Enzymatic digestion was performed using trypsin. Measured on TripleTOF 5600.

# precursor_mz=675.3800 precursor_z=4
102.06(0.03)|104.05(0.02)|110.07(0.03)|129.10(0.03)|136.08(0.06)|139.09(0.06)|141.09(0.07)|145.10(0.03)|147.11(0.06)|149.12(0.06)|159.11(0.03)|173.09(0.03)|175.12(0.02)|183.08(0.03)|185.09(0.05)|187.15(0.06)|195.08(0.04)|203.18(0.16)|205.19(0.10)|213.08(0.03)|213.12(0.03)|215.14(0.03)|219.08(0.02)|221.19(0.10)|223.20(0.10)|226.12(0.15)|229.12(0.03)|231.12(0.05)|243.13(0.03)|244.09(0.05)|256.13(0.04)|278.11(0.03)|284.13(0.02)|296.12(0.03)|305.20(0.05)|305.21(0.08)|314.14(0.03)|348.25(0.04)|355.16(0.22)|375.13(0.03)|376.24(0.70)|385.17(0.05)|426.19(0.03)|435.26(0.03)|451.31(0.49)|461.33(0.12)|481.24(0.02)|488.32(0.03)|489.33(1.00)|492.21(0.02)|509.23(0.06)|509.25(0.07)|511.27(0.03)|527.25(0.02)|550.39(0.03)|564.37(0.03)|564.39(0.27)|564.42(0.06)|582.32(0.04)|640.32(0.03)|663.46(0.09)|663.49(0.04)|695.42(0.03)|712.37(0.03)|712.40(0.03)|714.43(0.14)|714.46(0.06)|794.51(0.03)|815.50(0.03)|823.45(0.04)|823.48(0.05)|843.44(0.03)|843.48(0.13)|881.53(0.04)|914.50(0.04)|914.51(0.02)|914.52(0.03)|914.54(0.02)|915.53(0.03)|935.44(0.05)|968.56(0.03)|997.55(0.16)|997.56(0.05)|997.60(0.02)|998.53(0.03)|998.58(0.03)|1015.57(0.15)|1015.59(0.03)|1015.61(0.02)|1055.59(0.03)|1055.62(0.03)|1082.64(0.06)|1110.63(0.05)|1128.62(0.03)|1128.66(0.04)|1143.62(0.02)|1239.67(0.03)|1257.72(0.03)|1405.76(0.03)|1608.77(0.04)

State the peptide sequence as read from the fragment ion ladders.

The precursor at m/z 675.3800 with charge 4+ has a neutral mass of 2697.491 Da.

The y ladder begins at 19.018 (water plus a proton) and is read from the C-terminus:
y1 451.31: +432.29 = K(+304.21)
y2 564.39: +113.08 = L/I
y3 663.46: +99.07 = V
y4 794.51: +131.05 = M
y5 881.53: +87.02 = S
y6 968.56: +87.03 = S
Gap between the last y ion and the whole peptide (MH+): 1729.94 = a gap, not read here

Stepping through the b ions from the N-terminus, beginning from a proton (1.007):
b1 376.24: +375.23 = A with the terminal +304.21
b2 489.33: +113.09 = L/I
b4 714.43: +225.10 = a gap, perhaps P + Q
b5 843.48: +129.05 = E
b6 914.52: +71.04 = A
b7 1015.57: +101.05 = T
b8 1128.66: +113.09 = L/I
b9 1257.72: +129.06 = E

b 1257.72 plus y 968.56 differs from the neutral mass plus two protons by 473.23 = a gap, not read here

That gives (itraq8)-AL[225.10 Da]EATLE[473.23 Da]SSMVLK(itraq8); these steps do not settle the rest. L = Leu or Ile.

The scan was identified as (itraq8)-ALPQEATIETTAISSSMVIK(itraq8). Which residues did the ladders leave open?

PQ weighs 225.111, for the gap of 225.10.
TTAIS weighs 473.249, for the gap of 473.23.
The peptide's calculated mass is 2697.508 Da.

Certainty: firm, 99%
Ions assigned: 104.05 [imm M], 145.10 [internal-AT-CO], 173.09 [internal-AT], 243.13 [internal-IE], 305.21 [intact tag], 348.25 [a1], 355.16 [internal-PQE], 376.24 [b1], 426.19 [internal-PQEA], 451.31 [y1], 461.33 [a2], 489.33 [b2], 564.39 [y2], 640.32 [internal-PQEATI], 663.46 [y3], 712.40 [y11-H2O++], 714.43 [b4], 794.51 [y4], 843.48 [b5], 881.53 [y5], 914.52 [b6], 968.56 [y6], 997.56 [b7-H2O], 998.53 [b7-NH3], 1015.57 [b7], 1055.62 [y7], 1110.63 [b8-H2O], 1128.66 [b8], 1239.67 [b9-H2O], 1257.72 [b9]